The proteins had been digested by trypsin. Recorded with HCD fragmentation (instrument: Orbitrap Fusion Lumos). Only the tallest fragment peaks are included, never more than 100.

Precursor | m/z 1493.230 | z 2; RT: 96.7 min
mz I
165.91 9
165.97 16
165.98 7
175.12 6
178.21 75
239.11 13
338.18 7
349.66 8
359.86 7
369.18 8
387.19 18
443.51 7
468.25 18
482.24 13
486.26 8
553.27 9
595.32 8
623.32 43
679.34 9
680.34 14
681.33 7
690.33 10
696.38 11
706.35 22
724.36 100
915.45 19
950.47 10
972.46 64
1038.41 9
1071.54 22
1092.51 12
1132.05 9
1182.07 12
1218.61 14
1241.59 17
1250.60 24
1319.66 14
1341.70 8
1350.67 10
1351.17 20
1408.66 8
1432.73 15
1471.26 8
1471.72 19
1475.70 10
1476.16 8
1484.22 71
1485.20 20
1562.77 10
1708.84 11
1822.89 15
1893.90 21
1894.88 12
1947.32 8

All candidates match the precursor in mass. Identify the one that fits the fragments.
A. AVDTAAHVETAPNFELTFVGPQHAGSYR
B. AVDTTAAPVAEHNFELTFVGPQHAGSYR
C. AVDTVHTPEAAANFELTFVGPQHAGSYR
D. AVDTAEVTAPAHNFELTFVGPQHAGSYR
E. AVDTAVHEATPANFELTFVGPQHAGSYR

Option C: AVDTVHTPEAAANFELTFVGPQHAGSYR.

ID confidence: high
Annotated peaks: 724.36 (b7), 1484.22 (parent-H2O++), 972.46 (y9), 623.32 (b6), 1250.60 (y23++), 1071.54 (y10), 706.35 (b7-H2O), 1893.90 (y17), 1351.17 (y25++ 13C), 915.45 (y8), 387.19 (b4), 468.25 (b5-H2O), 1241.59 (y23-H2O++), 1822.89 (y16), 1432.73 (y13), 1319.66 (y12), 1218.61 (y11), 239.11 (internal HT), 482.24 (y4), 1182.07 (y22++), 1092.51 (b11), 1708.84 (y15), 1350.67 (y25++), 950.47 (b9), 690.33 (y6), 553.27 (y5), 369.18 (b4-H2O), 486.26 (b5), 595.32 (a6), 338.18 (y2), 175.12 (y1)